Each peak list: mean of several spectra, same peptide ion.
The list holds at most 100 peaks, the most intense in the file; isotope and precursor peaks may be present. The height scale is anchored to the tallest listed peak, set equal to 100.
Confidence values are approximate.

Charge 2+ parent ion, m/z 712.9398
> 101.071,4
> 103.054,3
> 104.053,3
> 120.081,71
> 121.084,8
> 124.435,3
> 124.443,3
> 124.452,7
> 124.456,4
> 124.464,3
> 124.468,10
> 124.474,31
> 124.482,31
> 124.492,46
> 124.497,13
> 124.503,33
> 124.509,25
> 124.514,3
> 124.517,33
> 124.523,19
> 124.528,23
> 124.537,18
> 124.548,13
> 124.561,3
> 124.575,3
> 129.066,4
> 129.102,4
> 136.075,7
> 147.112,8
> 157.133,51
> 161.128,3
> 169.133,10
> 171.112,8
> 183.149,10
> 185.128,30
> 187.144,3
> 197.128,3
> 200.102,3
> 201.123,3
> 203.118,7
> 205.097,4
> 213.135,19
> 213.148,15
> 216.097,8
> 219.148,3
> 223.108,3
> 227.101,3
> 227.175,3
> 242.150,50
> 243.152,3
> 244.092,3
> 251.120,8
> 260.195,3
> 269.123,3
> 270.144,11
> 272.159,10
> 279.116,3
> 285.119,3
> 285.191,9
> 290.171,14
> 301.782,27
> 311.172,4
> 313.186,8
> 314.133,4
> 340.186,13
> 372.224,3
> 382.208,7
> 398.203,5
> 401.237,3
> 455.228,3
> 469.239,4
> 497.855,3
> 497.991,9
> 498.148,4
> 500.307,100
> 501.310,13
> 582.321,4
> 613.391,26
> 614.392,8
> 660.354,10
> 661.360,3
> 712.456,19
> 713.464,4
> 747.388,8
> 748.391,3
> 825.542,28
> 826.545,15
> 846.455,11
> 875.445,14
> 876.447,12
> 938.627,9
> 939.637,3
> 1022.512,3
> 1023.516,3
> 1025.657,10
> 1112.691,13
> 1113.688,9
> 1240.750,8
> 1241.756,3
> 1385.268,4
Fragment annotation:
147.112  y1 +K
290.171  y2 +E(me)
500.307  y4 +PI
613.391  y5 +L
825.542  y7 +LV
938.627  y8 +I
1025.657  y9 +S
1112.691  y10 +S
1240.750  y12 +GA
185.128  b2 +AL
242.150  b3 +G
313.186  b4 +A
129.102  y1-H2O
272.159  y2-H2O
382.208  b5-H2O
469.239  b6-H2O
582.321  b7-H2O
157.133  a2
285.191  a4
216.097  internal GAS
401.237  internal SSIL
243.152  b3 iso1
501.310  y4 iso1
614.392  y5 iso1
826.545  y7 iso1
939.637  y8 iso1
1113.688  y10 iso1
1241.756  y12 iso1
Possible peptides:
1) ALGASSILVLPIE(me)K | likely
2) ALGASSILVLPIEK(me) | long shot

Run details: Species: Escherichia coli. Peptide fragmentation: HCD.